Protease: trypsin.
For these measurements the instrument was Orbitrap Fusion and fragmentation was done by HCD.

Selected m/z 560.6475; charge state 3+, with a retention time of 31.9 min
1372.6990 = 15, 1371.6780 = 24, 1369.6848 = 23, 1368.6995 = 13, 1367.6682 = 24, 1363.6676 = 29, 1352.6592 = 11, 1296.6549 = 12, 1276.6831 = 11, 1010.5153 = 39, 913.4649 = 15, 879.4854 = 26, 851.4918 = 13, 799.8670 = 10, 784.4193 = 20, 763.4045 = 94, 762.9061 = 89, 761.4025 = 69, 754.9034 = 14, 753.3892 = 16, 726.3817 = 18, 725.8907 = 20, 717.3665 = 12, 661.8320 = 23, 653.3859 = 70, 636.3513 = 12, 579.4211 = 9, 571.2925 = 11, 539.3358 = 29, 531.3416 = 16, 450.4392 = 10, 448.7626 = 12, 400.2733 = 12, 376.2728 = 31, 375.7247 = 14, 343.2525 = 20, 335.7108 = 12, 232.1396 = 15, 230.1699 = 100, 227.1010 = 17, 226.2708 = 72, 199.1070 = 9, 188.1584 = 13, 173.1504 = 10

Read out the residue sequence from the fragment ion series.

The precursor has m/z 560.6475 and charge 3+, which gives a neutral mass of 1678.921 Da.

For the y series, read from the C-terminus and start from water plus a proton (19.018):
y1 376.2728: +357.2550 = K(+229.16)
y2 539.3358: +163.0630 = Y
y3 653.3859: +114.0501 = N
y4 784.4193: +131.0334 = M
y5 913.4649: +129.0456 = E
y6 1010.5153: +97.0504 = P
Spacing between the final y ion and MH+: 669.41 = unidentified residues

b series, read from the N-terminus, beginning at a proton (1.007):
b1 343.2525: +342.2452 = L/I with the terminal +229.16
b2 400.2733: +57.0208 = G

Given the precursor mass, the b ion at 400.2733 and the y ion at 1010.5153 break bonds that are 270.15 apart: a gap that may be N + R (this step gives no order)

Together the steps give [TMT6plex]-LG[270.15]PEMNYK[TMT6plex], with each open stretch written as its mass. Any L could be I.

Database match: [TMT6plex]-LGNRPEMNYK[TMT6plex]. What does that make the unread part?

270.15 Da is NR, whose residues add up to 270.144.
Total: 1678.923 Da calculated, 1678.921 Da from the precursor.

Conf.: 0.99
Marked peaks: 376.2728 is y1, 539.3358 is y2, 653.3859 is y3, 784.4193 is y4, 913.4649 is y5, 1010.5153 is y6, 343.2525 is b1, 400.2733 is b2, 335.7108 is b4^2, 448.7626 is b6^2, 571.2925 is b8^2, 636.3513 is y3-17, 375.7247 is b5-17^2, 879.4854 is b6-17, 230.1699 is tag ion